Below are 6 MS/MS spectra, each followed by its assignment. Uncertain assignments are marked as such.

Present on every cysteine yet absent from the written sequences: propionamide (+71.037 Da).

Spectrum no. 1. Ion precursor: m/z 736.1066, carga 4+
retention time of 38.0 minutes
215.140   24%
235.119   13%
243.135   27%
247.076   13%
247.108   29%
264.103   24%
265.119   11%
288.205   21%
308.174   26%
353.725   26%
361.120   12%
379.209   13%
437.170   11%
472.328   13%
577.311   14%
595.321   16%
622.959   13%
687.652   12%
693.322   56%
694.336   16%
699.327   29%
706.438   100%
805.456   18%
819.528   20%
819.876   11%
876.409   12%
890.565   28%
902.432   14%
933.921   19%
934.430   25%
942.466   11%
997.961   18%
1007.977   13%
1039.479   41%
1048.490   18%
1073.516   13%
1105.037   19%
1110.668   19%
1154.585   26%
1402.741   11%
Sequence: VAHAKEENLSM[+15.9949]HQM[+15.9949]LDQTLLELNNM
Assignment confidence: 0.90
Alternatives: none
Matched intensity: 34% | Cleavages seen: 9 of 24 | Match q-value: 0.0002
Peak annotations:
- 247.076: y2-NH3
- 264.103: y2
- 308.174: b3
- 361.120: y3-NH3
- 379.209: b4
- 622.959: b16^3
- 699.327: b18^3
- 819.876: b14^2
- 876.409: b15^2
- 933.921: b16^2
- 934.430: b16^2 13C
- 997.961: b17^2
- 1039.479: b18-H2O^2
- 1048.490: b18^2
- 1105.037: b19^2

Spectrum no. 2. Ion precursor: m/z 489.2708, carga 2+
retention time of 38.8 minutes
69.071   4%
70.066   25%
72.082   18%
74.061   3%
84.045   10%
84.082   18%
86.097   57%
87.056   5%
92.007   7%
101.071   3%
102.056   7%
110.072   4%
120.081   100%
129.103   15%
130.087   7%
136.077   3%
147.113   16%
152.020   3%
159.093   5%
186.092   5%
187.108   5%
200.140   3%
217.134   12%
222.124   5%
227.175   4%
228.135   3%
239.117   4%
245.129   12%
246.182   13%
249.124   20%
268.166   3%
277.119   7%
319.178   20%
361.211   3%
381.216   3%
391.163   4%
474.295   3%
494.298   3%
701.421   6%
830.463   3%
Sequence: unidentified

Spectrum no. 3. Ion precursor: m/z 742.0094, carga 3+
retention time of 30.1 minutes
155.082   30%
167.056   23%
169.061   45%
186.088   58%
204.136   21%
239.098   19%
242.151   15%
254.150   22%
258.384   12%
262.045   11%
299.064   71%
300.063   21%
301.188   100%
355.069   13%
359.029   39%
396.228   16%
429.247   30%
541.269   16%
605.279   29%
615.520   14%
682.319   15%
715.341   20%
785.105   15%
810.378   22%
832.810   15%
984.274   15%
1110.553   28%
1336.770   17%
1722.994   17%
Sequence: none found

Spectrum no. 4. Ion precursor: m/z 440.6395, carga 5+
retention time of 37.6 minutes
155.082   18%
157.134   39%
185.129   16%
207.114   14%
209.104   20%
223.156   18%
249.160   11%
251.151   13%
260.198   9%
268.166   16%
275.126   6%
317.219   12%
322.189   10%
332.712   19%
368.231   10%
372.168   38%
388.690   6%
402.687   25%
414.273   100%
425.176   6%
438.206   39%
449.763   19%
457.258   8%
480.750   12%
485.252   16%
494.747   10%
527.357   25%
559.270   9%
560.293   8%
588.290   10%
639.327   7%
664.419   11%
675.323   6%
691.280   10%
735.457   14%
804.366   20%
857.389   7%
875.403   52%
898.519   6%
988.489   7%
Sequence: none found

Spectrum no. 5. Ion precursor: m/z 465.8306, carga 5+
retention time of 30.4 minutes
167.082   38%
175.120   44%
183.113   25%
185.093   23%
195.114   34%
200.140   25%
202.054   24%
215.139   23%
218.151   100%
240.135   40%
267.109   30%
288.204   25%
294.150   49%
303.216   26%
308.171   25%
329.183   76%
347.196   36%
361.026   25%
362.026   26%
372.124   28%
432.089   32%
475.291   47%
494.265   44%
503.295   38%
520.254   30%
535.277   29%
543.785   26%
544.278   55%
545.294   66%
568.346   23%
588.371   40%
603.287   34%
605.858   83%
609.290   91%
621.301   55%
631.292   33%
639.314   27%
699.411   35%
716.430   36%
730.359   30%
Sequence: unidentified

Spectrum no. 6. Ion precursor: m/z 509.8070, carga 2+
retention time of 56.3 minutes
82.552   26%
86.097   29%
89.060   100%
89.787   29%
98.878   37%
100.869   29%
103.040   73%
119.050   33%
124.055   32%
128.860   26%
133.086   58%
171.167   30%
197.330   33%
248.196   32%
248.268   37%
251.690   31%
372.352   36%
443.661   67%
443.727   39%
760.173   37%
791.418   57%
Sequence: no confident match

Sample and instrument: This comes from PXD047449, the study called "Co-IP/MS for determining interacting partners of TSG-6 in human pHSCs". Sample origin: Homo sapiens. Sample conditions: material: primary hepatic stellate cells; treatment: recombinant His-tagged TSG-6; time: 2 h; extract: anti-His tag co-immunoprecipitation. Protease: trypsin. For these measurements the instrument was Orbitrap Fusion and fragmentation was done by HCD.